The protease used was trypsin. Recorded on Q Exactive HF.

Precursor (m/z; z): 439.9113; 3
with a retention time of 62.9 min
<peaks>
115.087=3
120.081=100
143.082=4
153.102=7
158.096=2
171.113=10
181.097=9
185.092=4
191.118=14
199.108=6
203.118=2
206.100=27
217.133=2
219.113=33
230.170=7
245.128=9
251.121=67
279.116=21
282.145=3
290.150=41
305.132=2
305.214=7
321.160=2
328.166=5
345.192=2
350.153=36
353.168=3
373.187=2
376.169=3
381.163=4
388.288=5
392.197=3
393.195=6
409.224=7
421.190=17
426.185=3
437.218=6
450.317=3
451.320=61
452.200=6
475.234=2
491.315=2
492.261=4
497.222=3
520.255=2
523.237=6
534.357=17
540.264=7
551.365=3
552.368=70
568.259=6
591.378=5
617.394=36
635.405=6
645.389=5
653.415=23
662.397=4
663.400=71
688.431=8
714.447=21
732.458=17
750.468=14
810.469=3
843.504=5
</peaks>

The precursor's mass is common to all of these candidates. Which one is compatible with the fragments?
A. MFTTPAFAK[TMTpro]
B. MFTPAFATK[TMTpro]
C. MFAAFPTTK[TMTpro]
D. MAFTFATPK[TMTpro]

Choice C, MFAAFPTTK[TMTpro]. Count the b and y ions that match: 2 for A, 3 for B, 8 for C and 2 for D.

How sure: near certain
Peak identities: {"451.32": "y1", "552.37": "y2", "653.42": "y3", "750.47": "y4", "279.12": "b2", "350.15": "b3", "421.19": "b4", "568.26": "b5", "534.36": "y2-H2O", "635.41": "y3-H2O", "732.46": "y4-H2O", "251.12": "a2", "393.20": "a4", "540.26": "a5", "115.09": "internal-AA-CO", "143.08": "internal-AA", "171.11": "internal-PT-CO", "181.10": "internal-PT-H2O", "191.12": "internal-FA-CO", "199.11": "internal-PT", "217.13": "internal-FP-CO", "219.11": "internal-FA", "245.13": "internal-FP", "290.15": "internal-FAA", "437.22": "internal-FAAF", "120.08": "imm F", "305.21": "whole tag"}